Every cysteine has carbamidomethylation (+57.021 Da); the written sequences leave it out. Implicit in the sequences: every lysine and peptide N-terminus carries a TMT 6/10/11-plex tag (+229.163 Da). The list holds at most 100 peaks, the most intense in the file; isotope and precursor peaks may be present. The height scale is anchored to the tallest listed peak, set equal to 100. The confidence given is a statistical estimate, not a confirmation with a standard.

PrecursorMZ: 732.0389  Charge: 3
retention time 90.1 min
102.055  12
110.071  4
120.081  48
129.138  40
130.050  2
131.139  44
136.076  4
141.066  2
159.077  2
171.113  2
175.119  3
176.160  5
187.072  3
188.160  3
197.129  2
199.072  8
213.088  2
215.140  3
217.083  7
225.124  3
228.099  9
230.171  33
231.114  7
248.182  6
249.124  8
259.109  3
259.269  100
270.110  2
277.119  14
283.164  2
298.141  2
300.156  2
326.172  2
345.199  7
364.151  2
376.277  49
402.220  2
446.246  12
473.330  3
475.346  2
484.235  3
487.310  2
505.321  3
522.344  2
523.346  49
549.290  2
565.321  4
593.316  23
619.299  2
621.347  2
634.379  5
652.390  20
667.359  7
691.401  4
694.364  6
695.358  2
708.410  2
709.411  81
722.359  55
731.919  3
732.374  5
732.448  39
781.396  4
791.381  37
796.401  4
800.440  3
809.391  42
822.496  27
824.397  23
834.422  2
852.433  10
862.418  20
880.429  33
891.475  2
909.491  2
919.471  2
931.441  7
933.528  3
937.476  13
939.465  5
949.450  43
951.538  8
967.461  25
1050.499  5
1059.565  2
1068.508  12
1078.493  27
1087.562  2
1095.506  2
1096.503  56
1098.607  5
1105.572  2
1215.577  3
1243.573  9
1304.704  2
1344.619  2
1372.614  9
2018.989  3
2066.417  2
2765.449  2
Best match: DTFESASEFELGEFK - 0.99
Cleavages seen: 14 of 14 | Organism: Bacillus subtilis
Fragment matches: y(4) 709.411 | b(8) 1096.503 | b(4) 722.359 | y(2) 523.346 | y(1) 376.277 | imm F 120.081 | reporter 131.139 | b(7)-H2O 949.450 | b(5) 809.391 | reporter 129.138 | b(5)-H2O 791.381 | whole tag 230.171 | b(6) 880.429 | b(8)-H2O 1078.493 | y(5) 822.496 | b(7) 967.461 | b(3) 593.316 | b(6)-H2O 862.418 | y(3) 652.390 | int. FE 277.119 | a(8) 1068.508 | b(2) 446.246 | imm E 102.055 | a(6) 852.433 | b(10) 1372.614 | b(9) 1243.573 | int. TF 249.124 | y(6) 951.538 | int. ES-H2O 199.072 | int. ES 217.083 | int. TF-H2O 231.114 | b(1) 345.199 | a(4) 694.364 | a(7) 939.465 | y(7) 1098.607 | y(3)-H2O 634.379 | a(3) 565.321 | y(4)-H2O 691.401 | a(5) 781.396 | a(9) 1215.577 | y(6)-H2O 933.528 | int. GE 187.072 | int. FE-H2O 259.109 | a(10) 1344.619 | int. LG 171.113 | int. SA 159.077 | int. SA-H2O 141.066 | int. FES 364.151 | int. ELG 300.156

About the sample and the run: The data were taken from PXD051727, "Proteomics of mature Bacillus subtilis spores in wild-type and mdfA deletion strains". The biological material was derived from Bacillus subtilis PY79. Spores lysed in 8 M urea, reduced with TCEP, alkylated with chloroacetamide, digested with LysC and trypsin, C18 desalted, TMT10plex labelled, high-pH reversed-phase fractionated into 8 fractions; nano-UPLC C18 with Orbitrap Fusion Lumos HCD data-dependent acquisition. Recorded for this sample: strain: PY79; material: mature spores; extract: high pH reversed-phase peptide fraction; fraction: 3. The proteins had been digested by trypsin.